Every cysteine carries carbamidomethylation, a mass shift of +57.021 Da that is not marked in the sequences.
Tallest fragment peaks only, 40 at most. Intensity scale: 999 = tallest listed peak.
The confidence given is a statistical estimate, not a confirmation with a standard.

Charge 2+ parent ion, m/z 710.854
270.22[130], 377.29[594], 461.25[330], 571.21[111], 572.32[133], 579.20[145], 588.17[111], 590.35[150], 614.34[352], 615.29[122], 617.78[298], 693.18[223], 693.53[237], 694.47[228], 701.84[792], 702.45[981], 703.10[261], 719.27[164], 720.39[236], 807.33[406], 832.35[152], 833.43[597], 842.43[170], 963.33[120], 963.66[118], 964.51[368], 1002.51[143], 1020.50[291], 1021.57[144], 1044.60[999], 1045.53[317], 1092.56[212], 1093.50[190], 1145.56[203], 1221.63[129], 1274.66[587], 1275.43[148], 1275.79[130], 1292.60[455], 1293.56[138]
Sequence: VSTLGRPMSDTEK
Reliability: 99%
Mods: none; Elemental formula: C58H101N17O22S; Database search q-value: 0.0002; From protein: Adenosylhomocysteinase (AB1Y20_002064, A0AB34J6W0); Location: 209-221; Observed mass: 1419.693 Da
Peak labels: b3-H2O at 270.22, y3 at 377.29, y5 at 579.20, b6 at 614.34, b6 isotope at 615.29, y11^2+ at 617.78, parent-H2O^2+ at 701.84, y7 at 807.33, b8 at 842.43, y8 at 963.33, y9-H2O at 1002.51, y9 at 1020.50, y9 isotope at 1021.57, b10 at 1044.60, b10 isotope at 1045.53, b11 at 1145.56, b12 at 1274.66

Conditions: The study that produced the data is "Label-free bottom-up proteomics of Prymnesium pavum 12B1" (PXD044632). Origin (species): Prymnesium parvum. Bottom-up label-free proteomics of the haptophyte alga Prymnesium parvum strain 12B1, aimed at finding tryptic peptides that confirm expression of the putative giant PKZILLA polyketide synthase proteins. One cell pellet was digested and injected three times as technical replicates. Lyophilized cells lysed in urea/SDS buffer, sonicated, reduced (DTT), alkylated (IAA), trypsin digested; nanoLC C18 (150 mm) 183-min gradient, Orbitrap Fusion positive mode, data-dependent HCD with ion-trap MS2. Enzyme used for proteolysis: trypsin. Measured on Orbitrap Fusion (CID). The fragment scans are low resolution (about ±0.5 m/z).